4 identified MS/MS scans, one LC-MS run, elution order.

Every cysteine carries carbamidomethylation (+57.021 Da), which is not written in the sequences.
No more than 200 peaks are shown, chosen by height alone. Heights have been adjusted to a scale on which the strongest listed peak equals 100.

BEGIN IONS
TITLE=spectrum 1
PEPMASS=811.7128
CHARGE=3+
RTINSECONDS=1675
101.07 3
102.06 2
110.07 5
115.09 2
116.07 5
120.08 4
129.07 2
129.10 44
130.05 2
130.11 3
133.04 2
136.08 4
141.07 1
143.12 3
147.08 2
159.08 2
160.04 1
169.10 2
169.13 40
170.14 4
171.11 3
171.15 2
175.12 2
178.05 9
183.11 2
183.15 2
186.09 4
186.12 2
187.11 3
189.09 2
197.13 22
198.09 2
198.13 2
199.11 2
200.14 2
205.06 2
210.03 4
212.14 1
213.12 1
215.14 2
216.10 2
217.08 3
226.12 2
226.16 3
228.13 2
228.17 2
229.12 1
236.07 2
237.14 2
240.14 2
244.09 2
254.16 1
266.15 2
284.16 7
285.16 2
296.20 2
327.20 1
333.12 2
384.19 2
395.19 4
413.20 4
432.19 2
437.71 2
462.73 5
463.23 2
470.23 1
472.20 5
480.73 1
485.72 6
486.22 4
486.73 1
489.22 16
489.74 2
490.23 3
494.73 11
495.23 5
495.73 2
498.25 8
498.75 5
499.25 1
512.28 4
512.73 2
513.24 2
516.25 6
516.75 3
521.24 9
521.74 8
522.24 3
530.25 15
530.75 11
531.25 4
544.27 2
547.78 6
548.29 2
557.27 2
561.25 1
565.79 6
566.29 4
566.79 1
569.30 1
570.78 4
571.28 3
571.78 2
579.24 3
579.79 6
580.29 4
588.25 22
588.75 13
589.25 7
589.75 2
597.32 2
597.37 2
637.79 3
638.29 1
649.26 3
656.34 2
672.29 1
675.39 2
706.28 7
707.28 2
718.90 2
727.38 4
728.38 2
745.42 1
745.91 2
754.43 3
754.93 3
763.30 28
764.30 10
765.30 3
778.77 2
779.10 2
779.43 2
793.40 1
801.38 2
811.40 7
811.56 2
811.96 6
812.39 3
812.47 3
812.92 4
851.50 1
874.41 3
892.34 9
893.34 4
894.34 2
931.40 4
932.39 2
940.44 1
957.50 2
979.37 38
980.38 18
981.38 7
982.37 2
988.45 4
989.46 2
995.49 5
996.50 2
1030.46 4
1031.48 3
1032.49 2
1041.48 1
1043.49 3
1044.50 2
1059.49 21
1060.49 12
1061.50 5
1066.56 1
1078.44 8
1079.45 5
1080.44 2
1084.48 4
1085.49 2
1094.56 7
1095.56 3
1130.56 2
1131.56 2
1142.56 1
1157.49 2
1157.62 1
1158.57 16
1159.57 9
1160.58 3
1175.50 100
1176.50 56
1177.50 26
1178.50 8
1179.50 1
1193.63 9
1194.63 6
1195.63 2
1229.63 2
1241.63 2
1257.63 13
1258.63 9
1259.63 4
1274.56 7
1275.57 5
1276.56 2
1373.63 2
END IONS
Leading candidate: KPTGQGSAM[Oxidation]GGAVVPVSEGGCPRCG via the M+1 peak (prob. 99%)
Fragment ions: 236.07 is y2+ +CG; 489.22 is y4+ +PR; 649.26 is y5+ +C; 706.28 is y6+ +G; 763.30 is y7+ +G; 892.34 is y8+ +E; 979.37 is y9+ +S; 1078.44 is y10+ +V; 1175.50 is y11+ +P; 588.25 is y11++; 1274.56 is y12+ +V; 637.79 is y12++; 1373.63 is y13+ +V; 226.16 is b2+ +KP; 327.20 is b3+ +T; 512.28 is b5+ +GQ; 569.30 is b6+ +G; 285.16 is b6++; 656.34 is b7+ +S; 727.38 is b8+ +A; 874.41 is b9+ +M[Oxidation]; 437.71 is b9++; 988.45 is b11+ +GG; 494.73 is b11++; 1059.49 is b12+ +A; 530.25 is b12++; 1158.57 is b13+ +V; 579.79 is b13++; 1257.63 is b14+ +V; 472.20 is y4-NH3+; 1157.49 is y11-H2O+; 579.24 is y11-H2O++; 485.72 is b11-H2O++; 995.49 is b12-CH4SO+; 1041.48 is b12-H2O+; 521.24 is b12-H2O++; 1094.56 is b13-CH4SO+; 570.78 is b13-H2O++; 1193.63 is b14-CH4SO+; 1130.56 is a13+; 1229.63 is a14+; 129.07 is internal-GA; 141.07 is internal-TG-H2O; 143.12 is internal-AV-CO; 159.08 is internal-TG; 169.10 is internal-VS-H2O; 169.13 is internal-VP-CO; 171.11 is internal-AV; 186.09 is internal-GQ; 187.11 is internal-VS; 189.09 is internal-SE-CO; 197.13 is internal-VP; 198.09 is internal-GSA-H2O; 199.11 is internal-PT; 205.06 is internal-M[Oxidation]G; 216.10 is internal-GSA; 217.08 is internal-SE; 228.13 is internal-GAV; 244.09 is internal-EGG; 254.16 is internal-PR; 266.15 is internal-PVS-H2O; 284.16 is internal-PVS; 296.20 is internal-VVP; 333.12 is internal-AM[Oxidation]GG; 384.19 is internal-PTGQ; 413.20 is internal-PVSE; 470.23 is internal-PVSEG; 101.07 is imm(Q); 102.06 is imm(E); 133.04 is imm(C(cam)); 170.14 is internal-VP-CO isotope; 198.13 is internal-VP isotope; 486.22 is b11-H2O++ isotope; 486.73 is b11-H2O++ 2nd isotope; 490.23 is y4+ isotope; 495.23 is b11++ isotope; 495.73 is b11++ 2nd isotope; 521.74 is b12-H2O++ isotope; 522.24 is b12-H2O++ 2nd isotope; 530.75 is b12++ isotope; 531.25 is b12++ 2nd isotope; 571.28 is b13-H2O++ isotope; 571.78 is b13-H2O++ 2nd isotope; 580.29 is b13++ isotope; 588.75 is y11++ isotope; 589.25 is y11++ 2nd isotope; 589.75 is y11++ 3rd isotope; 638.29 is y12++ isotope; 707.28 is y6+ isotope; 728.38 is b8+ isotope; 764.30 is y7+ isotope; 765.30 is y7+ 2nd isotope; 893.34 is y8+ isotope; 894.34 is y8+ 2nd isotope; 980.38 is y9+ isotope; 981.38 is y9+ 2nd isotope; 982.37 is y9+ 3rd isotope; 989.46 is b11+ isotope; 996.50 is b12-CH4SO+ isotope; 1060.49 is b12+ isotope; 1061.50 is b12+ 2nd isotope; 1079.45 is y10+ isotope; 1080.44 is y10+ 2nd isotope; 1095.56 is b13-CH4SO+ isotope; 1131.56 is a13+ isotope; 1159.57 is b13+ isotope; 1160.58 is b13+ 2nd isotope; 1176.50 is y11+ isotope; 1177.50 is y11+ 2nd isotope; 1178.50 is y11+ 3rd isotope; 1194.63 is b14-CH4SO+ isotope; 1195.63 is b14-CH4SO+ 2nd isotope; 1258.63 is b14+ isotope; 1259.63 is b14+ 2nd isotope; 1275.57 is y12+ isotope; 1276.56 is y12+ 2nd isotope

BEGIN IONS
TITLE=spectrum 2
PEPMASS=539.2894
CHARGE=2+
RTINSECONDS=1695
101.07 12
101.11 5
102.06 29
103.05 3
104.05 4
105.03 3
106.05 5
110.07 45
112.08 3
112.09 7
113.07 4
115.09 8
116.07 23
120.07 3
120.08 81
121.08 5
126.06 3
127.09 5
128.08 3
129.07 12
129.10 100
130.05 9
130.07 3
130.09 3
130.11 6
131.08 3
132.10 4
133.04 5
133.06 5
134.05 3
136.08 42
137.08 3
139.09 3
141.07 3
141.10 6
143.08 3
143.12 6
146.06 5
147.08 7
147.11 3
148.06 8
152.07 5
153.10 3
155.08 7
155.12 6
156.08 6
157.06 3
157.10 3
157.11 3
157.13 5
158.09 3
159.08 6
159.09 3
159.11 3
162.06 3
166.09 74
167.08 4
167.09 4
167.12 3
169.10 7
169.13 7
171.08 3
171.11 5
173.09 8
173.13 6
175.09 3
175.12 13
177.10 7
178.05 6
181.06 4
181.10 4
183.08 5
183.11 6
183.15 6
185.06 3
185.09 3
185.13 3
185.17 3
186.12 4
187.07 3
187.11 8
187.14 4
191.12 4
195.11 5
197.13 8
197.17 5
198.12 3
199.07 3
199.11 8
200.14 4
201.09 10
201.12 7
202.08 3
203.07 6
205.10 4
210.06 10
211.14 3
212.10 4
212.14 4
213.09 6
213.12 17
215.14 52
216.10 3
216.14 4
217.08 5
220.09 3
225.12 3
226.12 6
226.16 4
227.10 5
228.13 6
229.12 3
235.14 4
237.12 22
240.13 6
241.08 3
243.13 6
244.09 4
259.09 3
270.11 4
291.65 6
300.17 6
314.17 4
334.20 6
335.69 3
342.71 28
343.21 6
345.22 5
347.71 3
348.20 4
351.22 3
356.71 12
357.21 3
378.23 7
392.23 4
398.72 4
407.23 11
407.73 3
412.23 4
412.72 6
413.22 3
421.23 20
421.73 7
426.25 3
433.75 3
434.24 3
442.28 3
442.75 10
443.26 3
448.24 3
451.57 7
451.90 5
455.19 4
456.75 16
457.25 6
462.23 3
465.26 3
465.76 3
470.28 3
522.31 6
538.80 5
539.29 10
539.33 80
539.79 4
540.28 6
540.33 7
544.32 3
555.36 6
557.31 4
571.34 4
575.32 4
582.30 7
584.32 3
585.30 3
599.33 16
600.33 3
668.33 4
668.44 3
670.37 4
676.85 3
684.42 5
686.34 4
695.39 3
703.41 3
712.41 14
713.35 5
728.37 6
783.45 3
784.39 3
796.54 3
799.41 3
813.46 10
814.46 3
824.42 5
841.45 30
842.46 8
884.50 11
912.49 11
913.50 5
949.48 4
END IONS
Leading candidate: KARNELEAF (prob. 99%)
Fragment ions: 166.09 is y1+ +F; 237.12 is y2+ +A; 949.48 is y8+; 200.14 is b2+ +KA; 470.28 is b4+ +RN; 599.33 is b5+ +E; 300.17 is b5++; 712.41 is b6+ +L; 356.71 is b6++; 841.45 is b7+ +E; 421.23 is b7++; 912.49 is b8+ +A; 456.75 is b8++; 183.11 is b2-NH3+; 582.30 is b5-NH3+; 291.65 is b5-NH3++; 695.39 is b6-NH3+; 347.71 is b6-H2O++; 348.20 is b6-NH3++; 824.42 is b7-NH3+; 412.23 is b7-H2O++; 412.72 is b7-NH3++; 448.24 is b8-NH3++; 101.11 is a1+; 571.34 is a5+; 684.42 is a6+; 813.46 is a7+; 884.50 is a8+; 539.29 is p++; 314.17 is internal-LEA; 102.06 is imm(E); 112.09 is imm(R-NH3); 120.08 is imm(F); 121.08 is imm(F) isotope; 167.09 is y1+ isotope; 357.21 is b6++ isotope; 413.22 is b7-NH3++ isotope; 421.73 is b7++ isotope; 457.25 is b8++ isotope; 600.33 is b5+ isotope; 814.46 is a7+ isotope; 842.46 is b7+ isotope; 913.50 is b8+ isotope

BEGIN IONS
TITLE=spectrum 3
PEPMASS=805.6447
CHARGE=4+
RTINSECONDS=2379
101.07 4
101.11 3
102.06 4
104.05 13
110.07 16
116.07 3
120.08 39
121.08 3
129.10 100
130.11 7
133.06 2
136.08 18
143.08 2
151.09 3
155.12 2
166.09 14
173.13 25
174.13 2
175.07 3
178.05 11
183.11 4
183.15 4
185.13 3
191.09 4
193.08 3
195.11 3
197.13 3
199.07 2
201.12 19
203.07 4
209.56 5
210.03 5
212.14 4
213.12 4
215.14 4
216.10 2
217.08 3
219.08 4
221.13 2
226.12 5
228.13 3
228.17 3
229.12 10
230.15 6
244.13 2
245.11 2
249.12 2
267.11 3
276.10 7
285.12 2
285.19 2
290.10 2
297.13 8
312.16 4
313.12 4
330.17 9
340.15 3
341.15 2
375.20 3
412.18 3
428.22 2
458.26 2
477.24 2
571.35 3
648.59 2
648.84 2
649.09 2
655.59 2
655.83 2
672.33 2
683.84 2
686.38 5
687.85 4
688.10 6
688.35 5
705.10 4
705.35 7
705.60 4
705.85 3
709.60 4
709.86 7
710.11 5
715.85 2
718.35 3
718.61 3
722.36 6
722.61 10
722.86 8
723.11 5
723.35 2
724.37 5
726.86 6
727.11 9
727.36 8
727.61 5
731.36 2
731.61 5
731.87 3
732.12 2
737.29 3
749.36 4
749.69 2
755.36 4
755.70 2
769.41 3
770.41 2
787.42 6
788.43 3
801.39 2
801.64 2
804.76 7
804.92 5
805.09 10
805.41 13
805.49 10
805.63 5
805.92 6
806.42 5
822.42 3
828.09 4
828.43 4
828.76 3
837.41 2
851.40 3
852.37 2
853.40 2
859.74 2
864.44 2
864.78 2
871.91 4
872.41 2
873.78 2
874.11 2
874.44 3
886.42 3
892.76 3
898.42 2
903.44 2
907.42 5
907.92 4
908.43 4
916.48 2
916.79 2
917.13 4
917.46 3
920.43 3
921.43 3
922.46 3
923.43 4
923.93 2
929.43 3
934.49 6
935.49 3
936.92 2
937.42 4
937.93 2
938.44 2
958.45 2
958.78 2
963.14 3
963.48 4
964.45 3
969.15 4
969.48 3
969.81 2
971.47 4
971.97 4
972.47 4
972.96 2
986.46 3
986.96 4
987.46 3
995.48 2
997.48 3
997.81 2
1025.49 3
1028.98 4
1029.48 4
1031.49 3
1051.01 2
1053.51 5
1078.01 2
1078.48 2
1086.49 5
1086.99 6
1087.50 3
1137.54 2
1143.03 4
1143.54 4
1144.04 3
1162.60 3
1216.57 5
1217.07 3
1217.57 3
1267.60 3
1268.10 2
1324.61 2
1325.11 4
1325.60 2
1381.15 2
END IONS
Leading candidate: KTVELDTFLDDKAVQHREVQEHESSMF via the M+1 peak (prob. 99%)
Fragment ions: 166.09 is y1+ +F; 297.13 is y2+ +M; 737.29 is y6+; 871.91 is y14++; 907.42 is y15++ +A; 971.47 is y16++ +K; 1028.98 is y17++ +D; 1086.49 is y18++ +D; 1143.03 is y19++ +L; 1216.57 is y20++ +F; 1324.61 is y22++ +DT; 1381.15 is y23++ +L; 230.15 is b2+ +KT; 458.26 is b4+ +VE; 571.35 is b5+ +L; 686.38 is b6+ +D; 787.42 is b7+ +T; 934.49 is b8+ +F; 1162.60 is b10+ +LD; 828.09 is b21+++; 873.78 is b22+++ +H; 916.79 is b23+++ +E; 898.42 is y15-H2O++; 212.14 is b2-H2O+; 213.12 is b2-NH3+; 769.41 is b7-H2O+; 916.48 is b8-H2O+; 101.11 is a1+; 312.16 is internal-TVE-H2O; 330.17 is internal-TVE; 477.24 is internal-LDTF; 101.07 is imm(Q); 102.06 is imm(E); 104.05 is imm(M); 110.07 is imm(H); 120.08 is imm(F); 121.08 is imm(F) isotope; 770.41 is b7-H2O+ isotope; 788.43 is b7+ isotope; 828.43 is b21+++ isotope; 828.76 is b21+++ 2nd isotope; 872.41 is y14++ isotope; 874.11 is b22+++ isotope; 874.44 is b22+++ 2nd isotope; 907.92 is y15++ isotope; 908.43 is y15++ 2nd isotope; 917.13 is b23+++ isotope; 917.46 is b23+++ 2nd isotope; 935.49 is b8+ isotope; 971.97 is y16++ isotope; 972.47 is y16++ 2nd isotope; 972.96 is y16++ 3rd isotope; 1029.48 is y17++ isotope; 1086.99 is y18++ isotope; 1087.50 is y18++ 2nd isotope; 1143.54 is y19++ isotope; 1144.04 is y19++ 2nd isotope; 1217.07 is y20++ isotope; 1217.57 is y20++ 2nd isotope; 1325.11 is y22++ isotope; 1325.60 is y22++ 2nd isotope

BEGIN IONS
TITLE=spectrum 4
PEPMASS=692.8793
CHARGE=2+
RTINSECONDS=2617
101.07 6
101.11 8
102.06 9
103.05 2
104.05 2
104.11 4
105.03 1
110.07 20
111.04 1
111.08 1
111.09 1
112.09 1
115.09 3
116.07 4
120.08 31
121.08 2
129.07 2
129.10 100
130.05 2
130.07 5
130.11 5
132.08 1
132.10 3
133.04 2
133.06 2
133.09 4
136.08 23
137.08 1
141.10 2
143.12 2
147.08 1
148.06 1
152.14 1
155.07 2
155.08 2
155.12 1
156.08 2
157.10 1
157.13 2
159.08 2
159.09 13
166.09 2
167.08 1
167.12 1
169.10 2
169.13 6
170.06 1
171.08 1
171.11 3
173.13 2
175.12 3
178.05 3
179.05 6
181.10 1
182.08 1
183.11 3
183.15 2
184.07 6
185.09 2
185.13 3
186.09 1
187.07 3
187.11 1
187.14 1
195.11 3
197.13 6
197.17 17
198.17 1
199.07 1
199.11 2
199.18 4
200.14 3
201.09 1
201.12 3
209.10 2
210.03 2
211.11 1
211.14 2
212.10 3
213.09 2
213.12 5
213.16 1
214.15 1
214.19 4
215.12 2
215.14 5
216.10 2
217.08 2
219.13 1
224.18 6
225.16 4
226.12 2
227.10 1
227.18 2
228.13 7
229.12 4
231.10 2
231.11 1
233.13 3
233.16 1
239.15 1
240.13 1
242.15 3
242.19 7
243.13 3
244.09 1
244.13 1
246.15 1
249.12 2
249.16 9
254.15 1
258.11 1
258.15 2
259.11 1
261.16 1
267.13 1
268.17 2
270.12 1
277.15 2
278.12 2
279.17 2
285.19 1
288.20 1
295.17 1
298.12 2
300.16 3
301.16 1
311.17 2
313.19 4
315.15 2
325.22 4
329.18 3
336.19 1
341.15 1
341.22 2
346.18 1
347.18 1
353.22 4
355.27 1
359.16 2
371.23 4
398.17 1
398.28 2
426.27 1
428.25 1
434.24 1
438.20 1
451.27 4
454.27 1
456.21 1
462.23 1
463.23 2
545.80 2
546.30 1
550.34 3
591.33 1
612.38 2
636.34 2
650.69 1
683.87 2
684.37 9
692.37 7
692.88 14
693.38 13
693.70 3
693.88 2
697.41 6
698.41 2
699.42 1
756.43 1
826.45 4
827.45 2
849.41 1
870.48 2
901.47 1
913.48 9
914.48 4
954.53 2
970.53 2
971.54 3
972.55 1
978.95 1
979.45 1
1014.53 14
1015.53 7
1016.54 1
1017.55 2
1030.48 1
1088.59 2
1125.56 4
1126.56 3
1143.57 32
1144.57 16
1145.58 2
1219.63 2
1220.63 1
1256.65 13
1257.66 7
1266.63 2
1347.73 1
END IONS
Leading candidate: KIETSEFVRYL (prob. 99%)
Fragment ions: 132.10 is y1+ +L; 295.17 is y2+ +Y; 451.27 is y3+ +R; 550.34 is y4+ +V; 697.41 is y5+ +F; 826.45 is y6+ +E; 913.48 is y7+ +S; 1014.53 is y8+ +T; 1143.57 is y9+ +E; 1256.65 is y10+ +I; 242.19 is b2+ +KI; 371.23 is b3+ +E; 545.80 is b9++; 277.15 is y2-H2O+; 434.24 is y3-NH3+; 1125.56 is y9-H2O+; 224.18 is b2-H2O+; 225.16 is b2-NH3+; 353.22 is b3-H2O+; 454.27 is b4-H2O+; 101.11 is a1+; 214.19 is a2+; 683.87 is p-H2O++; 684.37 is p-NH3++; 692.88 is p++; 102.06 is imm(E); 112.09 is imm(R-NH3); 120.08 is imm(F); 136.08 is imm(Y); 121.08 is imm(F) isotope; 137.08 is imm(Y) isotope; 546.30 is b9++ isotope; 693.38 is p++ isotope; 693.88 is p++ 2nd isotope; 698.41 is y5+ isotope; 699.42 is y5+ 2nd isotope; 827.45 is y6+ isotope; 914.48 is y7+ isotope; 1015.53 is y8+ isotope; 1016.54 is y8+ 2nd isotope; 1126.56 is y9-H2O+ isotope; 1144.57 is y9+ isotope; 1145.58 is y9+ 2nd isotope; 1257.66 is y10+ isotope

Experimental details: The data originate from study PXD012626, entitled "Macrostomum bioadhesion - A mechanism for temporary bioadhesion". The specimen is from Macrostomum lignano. Sample conditions: strain: DV1; material: tail tissue; extract: deglycosylated. The digest was prepared with Lys-N. The instrument was Q Exactive, and the fragmentation method was HCD.